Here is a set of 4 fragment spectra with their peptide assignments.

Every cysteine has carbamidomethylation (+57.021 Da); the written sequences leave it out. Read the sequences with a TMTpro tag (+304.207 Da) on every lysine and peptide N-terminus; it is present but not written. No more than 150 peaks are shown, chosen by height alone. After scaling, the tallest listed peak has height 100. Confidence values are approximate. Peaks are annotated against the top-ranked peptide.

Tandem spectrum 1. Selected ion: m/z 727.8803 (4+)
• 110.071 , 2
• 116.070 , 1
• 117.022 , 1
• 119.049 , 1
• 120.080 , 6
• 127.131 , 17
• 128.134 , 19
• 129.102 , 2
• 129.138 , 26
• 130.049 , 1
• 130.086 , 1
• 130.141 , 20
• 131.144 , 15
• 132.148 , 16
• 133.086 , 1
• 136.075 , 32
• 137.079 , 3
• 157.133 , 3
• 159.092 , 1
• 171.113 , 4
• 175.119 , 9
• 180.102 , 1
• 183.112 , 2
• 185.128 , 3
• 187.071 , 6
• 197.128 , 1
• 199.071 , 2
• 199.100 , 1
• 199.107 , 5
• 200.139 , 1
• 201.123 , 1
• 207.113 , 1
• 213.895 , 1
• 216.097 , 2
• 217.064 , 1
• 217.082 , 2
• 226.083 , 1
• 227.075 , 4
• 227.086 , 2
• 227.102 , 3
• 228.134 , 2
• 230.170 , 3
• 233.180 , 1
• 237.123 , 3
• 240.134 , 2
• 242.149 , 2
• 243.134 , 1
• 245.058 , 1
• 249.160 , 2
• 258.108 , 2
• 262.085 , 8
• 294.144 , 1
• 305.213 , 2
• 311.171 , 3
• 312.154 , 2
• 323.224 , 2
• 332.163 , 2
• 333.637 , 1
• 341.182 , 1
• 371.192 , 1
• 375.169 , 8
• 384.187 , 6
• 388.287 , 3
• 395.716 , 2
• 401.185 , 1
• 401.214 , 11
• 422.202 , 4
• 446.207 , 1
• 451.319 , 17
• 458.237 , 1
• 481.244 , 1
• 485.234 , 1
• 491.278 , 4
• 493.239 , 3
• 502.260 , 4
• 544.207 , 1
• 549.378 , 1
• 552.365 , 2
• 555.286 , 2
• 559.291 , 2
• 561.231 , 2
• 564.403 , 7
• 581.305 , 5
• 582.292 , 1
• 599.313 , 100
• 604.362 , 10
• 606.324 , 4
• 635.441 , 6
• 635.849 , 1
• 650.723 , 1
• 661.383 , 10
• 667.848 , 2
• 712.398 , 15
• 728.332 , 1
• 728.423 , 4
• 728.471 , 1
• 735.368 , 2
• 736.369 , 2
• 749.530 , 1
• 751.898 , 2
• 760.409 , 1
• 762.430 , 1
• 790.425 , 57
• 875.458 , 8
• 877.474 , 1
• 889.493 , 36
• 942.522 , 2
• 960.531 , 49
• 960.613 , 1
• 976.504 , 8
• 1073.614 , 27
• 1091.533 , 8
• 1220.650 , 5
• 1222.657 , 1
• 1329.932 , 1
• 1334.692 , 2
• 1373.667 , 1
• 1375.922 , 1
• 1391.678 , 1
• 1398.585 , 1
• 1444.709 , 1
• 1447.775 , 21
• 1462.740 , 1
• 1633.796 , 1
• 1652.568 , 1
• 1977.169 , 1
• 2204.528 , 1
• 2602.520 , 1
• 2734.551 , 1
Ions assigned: 175.119 y1 +R | 401.214 y3 +PE | 502.260 y4 +T | 599.313 y5 +P | 712.398 y6 +I | 875.458 y7 +Y | 976.504 y8 +T | 1091.533 y9 +D | 491.278 b2 +GE | 604.362 b3 +L | 661.383 b4 +G | 790.425 b5 +E | 889.493 b6 +V | 960.531 b7 +A | 1073.614 b8 +I | 1220.650 b9 +M[+15.9949] | 1334.692 b10 +N | 1447.775 b11 +L | 384.187 y3-NH3 | 485.234 y4-NH3 | 581.305 y5-H2O | 582.292 y5-NH3 | 1373.667 y12-NH3 | 942.522 b7-H2O | 762.430 a5 | 157.133 int(AI-CO) | 171.113 int(LG) | 185.128 int(AI) | 187.071 int(GE) | 199.071 int(DT-H2O) | 199.107 int(PT) | 200.139 int(NL-CO) | 217.082 int(DT) | 227.102 int(PE) | 228.134 int(NL) | 243.134 int(EL) | 258.108 int(ADA) | 262.085 int(M[+15.9949]N) | 332.163 int(AIM[+15.9949]) | 371.192 int(LADA) | 375.169 int(IM[+15.9949]N) | 446.207 int(AIM[+15.9949]N) | 136.075 imm Y | 305.213 tag ion | 127.131 reporter ion | 128.134 reporter ion | 129.138 reporter ion | 130.141 reporter ion | 131.144 reporter ion | 132.148 reporter ion | 137.079 imm Y isotope
Interpretation: GELGEVAIM[+15.9949]NLADALDTYIPTPER, firm
PTMs: oxidation on M9
Molecular formula: C121[13C]7H207N29[15N]2O43S
Theoretical neutral mass: 2907.4860 Da

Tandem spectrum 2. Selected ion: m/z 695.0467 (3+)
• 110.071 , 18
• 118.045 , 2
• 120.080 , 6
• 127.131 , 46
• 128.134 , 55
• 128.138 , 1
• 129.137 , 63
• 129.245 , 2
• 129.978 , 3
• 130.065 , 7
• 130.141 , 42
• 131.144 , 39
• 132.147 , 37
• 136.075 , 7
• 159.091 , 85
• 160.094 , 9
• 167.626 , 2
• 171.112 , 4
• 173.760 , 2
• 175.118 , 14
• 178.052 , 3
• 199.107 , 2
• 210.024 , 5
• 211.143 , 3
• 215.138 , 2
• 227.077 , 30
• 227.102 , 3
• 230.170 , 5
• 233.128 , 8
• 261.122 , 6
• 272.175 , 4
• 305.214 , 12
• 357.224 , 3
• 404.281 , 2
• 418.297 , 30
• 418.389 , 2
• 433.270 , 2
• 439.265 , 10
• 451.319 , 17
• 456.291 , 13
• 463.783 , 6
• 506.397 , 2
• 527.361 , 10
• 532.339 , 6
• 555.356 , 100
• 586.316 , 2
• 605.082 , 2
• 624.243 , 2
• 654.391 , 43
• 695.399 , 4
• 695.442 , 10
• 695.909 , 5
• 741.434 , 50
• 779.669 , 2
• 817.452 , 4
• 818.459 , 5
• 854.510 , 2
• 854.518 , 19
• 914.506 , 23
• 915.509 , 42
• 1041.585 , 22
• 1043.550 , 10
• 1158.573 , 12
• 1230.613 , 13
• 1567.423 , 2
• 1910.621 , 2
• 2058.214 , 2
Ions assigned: 175.118 y1 +R | 456.291 y4 +PLA | 654.391 y6 +PT | 817.452 y7 +Y | 914.506 y8 +P | 1043.550 y9 +E | 1158.573 y10 +D | 418.297 b1 +L | 555.356 b2 +H | 741.434 b3 +W | 854.518 b4 +L | 439.265 y4-NH3 | 527.361 a2 | 171.112 int(PT-CO) | 199.107 int(PT) | 211.143 int(PL) | 227.102 int(EP) | 233.128 int(PY-CO) | 261.122 int(PY) | 110.071 imm H | 136.075 imm Y | 159.091 imm W | 305.214 tag ion | 127.131 reporter ion | 128.134 reporter ion | 128.138 reporter ion | 129.137 reporter ion | 130.141 reporter ion | 131.144 reporter ion | 132.147 reporter ion | 160.094 imm W isotope
Interpretation: LHWLADEPYPTPLAR, firm
PTMs: only the fixed ones
Molecular formula: C92[13C]7H148N22[15N]2O25
Theoretical neutral mass: 2082.1223 Da

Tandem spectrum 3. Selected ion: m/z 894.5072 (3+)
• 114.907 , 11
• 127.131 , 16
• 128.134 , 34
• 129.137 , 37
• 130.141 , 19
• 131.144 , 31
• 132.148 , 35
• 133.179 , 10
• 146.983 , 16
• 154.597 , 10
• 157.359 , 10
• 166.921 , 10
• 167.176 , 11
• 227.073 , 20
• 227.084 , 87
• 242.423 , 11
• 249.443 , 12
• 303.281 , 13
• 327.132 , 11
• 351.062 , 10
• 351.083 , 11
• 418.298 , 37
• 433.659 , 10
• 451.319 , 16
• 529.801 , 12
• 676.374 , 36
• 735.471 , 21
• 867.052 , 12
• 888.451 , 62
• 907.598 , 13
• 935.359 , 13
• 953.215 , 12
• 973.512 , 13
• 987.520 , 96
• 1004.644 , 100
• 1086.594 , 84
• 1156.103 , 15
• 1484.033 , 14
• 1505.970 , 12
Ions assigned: 451.319 y1 +K | 907.598 y5 | 1004.644 y6 +P | 676.374 b3 +HYA | 888.451 b5 +PD | 987.520 b6 +V | 1086.594 b7 +V | 127.131 reporter ion | 128.134 reporter ion | 129.137 reporter ion | 130.141 reporter ion | 131.144 reporter ion | 132.148 reporter ion
Interpretation: HYAPDVVVFDVMPPLFVK, good
PTMs: only the fixed ones
Molecular formula: C117[13C]14H199N23[15N]4O30S
Theoretical neutral mass: 2680.4948 Da

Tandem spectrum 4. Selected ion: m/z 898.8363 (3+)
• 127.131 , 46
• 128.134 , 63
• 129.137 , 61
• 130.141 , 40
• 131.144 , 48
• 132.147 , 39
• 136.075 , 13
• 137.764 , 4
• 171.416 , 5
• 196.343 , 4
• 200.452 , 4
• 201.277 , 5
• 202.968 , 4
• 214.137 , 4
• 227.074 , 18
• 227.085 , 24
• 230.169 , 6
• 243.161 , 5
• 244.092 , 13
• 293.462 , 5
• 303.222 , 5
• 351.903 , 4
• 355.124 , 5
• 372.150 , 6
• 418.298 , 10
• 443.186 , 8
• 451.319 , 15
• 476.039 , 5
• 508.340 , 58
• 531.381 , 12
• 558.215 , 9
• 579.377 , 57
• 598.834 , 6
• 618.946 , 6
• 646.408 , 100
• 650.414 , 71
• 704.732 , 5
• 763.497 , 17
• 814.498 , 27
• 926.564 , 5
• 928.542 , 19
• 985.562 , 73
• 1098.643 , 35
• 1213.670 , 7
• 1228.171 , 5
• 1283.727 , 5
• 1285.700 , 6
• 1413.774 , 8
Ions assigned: 451.319 y1 +K | 508.340 y2 +G | 579.377 y3 +A | 650.414 y4 +A | 763.497 y5 +L | 926.564 y6 +Y | 418.298 b1 +L | 531.381 b2 +I | 646.408 b3 +D | 814.498 b5 +PA | 928.542 b6 +N | 985.562 b7 +G | 1098.643 b8 +I | 1213.670 b9 +D | 244.092 int(QD) | 372.150 int(QQD) | 443.186 int(DAQQ) | 136.075 imm Y | 127.131 reporter ion | 128.134 reporter ion | 129.137 reporter ion | 130.141 reporter ion | 131.144 reporter ion | 132.147 reporter ion
Interpretation: LIDPANGIDAQQDLYLAAGK, firm
PTMs: only the fixed ones
Molecular formula: C108[13C]14H198N26[15N]4O37
Theoretical neutral mass: 2693.4885 Da

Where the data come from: The digestion used trypsin. The instrument used was Orbitrap Exploris 480. Fragment m/z values are singly charged equivalents where a charge could be assigned, and as recorded otherwise.